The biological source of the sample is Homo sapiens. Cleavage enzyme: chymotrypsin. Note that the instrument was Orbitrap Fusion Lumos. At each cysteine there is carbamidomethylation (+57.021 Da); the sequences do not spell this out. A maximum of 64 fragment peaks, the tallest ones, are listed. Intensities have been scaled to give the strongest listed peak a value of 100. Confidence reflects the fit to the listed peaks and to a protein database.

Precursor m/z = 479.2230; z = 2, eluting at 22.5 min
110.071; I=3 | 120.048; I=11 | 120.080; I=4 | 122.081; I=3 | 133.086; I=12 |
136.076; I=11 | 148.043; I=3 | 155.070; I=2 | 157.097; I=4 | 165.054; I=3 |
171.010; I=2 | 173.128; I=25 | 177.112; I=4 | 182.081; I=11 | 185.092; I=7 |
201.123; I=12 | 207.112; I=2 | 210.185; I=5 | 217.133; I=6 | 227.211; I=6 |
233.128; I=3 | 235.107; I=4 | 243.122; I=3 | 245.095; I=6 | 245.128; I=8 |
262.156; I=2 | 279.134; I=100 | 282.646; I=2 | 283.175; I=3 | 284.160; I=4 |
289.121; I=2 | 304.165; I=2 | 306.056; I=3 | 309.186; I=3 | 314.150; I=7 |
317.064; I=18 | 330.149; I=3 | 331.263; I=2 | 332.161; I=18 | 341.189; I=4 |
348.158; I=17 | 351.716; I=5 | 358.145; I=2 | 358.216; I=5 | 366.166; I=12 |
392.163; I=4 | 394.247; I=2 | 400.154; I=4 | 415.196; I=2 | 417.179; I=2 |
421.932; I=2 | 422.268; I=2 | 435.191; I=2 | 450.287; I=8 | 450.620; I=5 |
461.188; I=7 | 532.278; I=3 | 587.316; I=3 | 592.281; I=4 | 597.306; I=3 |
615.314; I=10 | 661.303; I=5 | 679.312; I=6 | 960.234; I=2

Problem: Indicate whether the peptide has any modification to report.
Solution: Yes, report oxidation on M3.

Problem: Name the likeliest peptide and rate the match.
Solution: SLM[+15.9949]PFSPY
P(correct): 95%

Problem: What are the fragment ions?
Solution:
Imm-F: 120.080
Imm-Y: 136.076
internal-SP-CO: 157.097
a2: 173.128
y1: 182.081
internal-SP: 185.092
b2: 201.123
internal-FS-CO: 207.112
internal-PF-CO: 217.133
internal-FS: 235.107
internal-M[+15.9949]P: 245.095
internal-PF: 245.128
y2: 279.134
b3-CH4SO: 284.160
internal-PFS-H2O: 314.150
b3-H2O: 330.149
internal-PFS: 332.161
b3: 348.158
y3: 366.166
internal-M[+15.9949]PF: 392.163
b5: 592.281
b6-CH4SO: 615.314
b6-H2O: 661.303
b6: 679.312

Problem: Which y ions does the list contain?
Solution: y1, y2 and y3.

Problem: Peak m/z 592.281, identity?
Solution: You are looking at b5 at m/z 592.281, which corresponds to the first 5 residues (SLMPF), charge 1+.